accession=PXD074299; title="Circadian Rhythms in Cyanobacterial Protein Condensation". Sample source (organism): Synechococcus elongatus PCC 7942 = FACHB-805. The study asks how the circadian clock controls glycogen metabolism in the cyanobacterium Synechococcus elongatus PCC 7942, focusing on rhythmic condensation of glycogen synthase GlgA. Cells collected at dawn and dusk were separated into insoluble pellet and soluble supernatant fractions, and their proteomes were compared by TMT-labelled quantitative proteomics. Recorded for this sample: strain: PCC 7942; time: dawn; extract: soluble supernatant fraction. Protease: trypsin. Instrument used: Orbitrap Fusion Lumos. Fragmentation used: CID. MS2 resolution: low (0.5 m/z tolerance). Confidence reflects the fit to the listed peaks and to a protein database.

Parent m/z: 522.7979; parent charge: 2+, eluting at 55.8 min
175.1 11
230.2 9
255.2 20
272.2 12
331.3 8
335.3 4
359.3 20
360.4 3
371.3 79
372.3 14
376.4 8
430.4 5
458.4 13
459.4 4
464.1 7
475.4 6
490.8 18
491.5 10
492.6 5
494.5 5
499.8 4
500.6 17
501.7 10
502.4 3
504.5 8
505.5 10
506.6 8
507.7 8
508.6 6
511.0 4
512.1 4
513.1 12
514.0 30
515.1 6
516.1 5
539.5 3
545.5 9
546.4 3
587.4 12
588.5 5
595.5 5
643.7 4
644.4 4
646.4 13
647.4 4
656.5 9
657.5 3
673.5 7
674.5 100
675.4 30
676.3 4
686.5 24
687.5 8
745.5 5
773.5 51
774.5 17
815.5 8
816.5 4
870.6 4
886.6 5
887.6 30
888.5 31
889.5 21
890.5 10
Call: [+229.1629]-EVSEVPR 99%
Modified residues: a TMT 6/10/11-plex tag on the N-terminus; Theoretical neutral mass: 1043.5814 Da; Matched intensity: 62%; Cleavages seen: 6 of 6; Order taken from the database: none
Peak assignments:
m/z 175.1: y1
m/z 255.2: y2-NH3
m/z 272.2: y2
m/z 331.3: a1
m/z 359.3: b1
m/z 360.4: b1 iso1
m/z 371.3: y3
m/z 372.3: y3 iso1
m/z 430.4: a2
m/z 458.4: b2
m/z 459.4: b2 iso1
m/z 514.0: prec-H2O++
m/z 545.5: b3
m/z 546.4: b3 iso1
m/z 587.4: y5
m/z 588.5: y5 iso1
m/z 646.4: a4
m/z 656.5: b4-H2O
m/z 657.5: b4-H2O iso1
m/z 674.5: b4
m/z 675.4: b4 iso1
m/z 686.5: y6
m/z 687.5: y6 iso1
m/z 745.5: a5
m/z 773.5: b5
m/z 774.5: b5 iso1
m/z 870.6: b6